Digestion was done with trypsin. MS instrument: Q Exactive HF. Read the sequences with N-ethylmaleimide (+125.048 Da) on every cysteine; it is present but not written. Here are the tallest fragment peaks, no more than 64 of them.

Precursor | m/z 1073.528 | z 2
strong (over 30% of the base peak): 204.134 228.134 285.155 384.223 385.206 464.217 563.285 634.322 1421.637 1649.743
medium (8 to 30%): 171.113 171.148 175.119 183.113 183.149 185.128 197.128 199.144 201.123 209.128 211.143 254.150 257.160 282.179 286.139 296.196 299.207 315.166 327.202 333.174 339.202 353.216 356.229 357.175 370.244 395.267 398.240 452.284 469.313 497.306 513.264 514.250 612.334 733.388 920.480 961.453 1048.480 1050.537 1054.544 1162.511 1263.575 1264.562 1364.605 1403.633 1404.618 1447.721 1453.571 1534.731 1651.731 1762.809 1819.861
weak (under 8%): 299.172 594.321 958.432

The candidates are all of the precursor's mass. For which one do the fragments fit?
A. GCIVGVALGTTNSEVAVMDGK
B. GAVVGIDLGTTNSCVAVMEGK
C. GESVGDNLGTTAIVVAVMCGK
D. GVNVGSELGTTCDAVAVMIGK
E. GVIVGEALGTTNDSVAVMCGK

B, i.e. GAVVGIDLGTTNSCVAVMEGK. b and y ions that find a matching peak: 1 for A, 21 for B, 1 for C, 1 for D and 1 for E.

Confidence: 99%
Ion assignments: 228.134 = b3, 1421.637 = y13, 464.217 = y4, 634.322 = y6, 1649.743 = y15, 384.223 = b5, 385.206 = VGID internal, 563.285 = y5, 204.134 = y2, 1263.575 = y11, 1364.605 = y12, 1534.731 = y14, 1162.511 = y10, 1819.861 = y17, 1048.480 = y9, 327.202 = b4, 612.334 = b7, 961.453 = y8, 333.174 = y3, 315.166 = y3-H2O, 299.207 = a4, 469.313 = a6, 356.229 = a5, 171.148 = VV-CO internal, 286.139 = GID internal, 497.306 = b6, 733.388 = y7, 1762.809 = y16, 1403.633 = y13-H2O, 1404.618 = y13-NH3, 199.144 = VV internal, 171.113 = AV internal, 594.321 = b7-H2O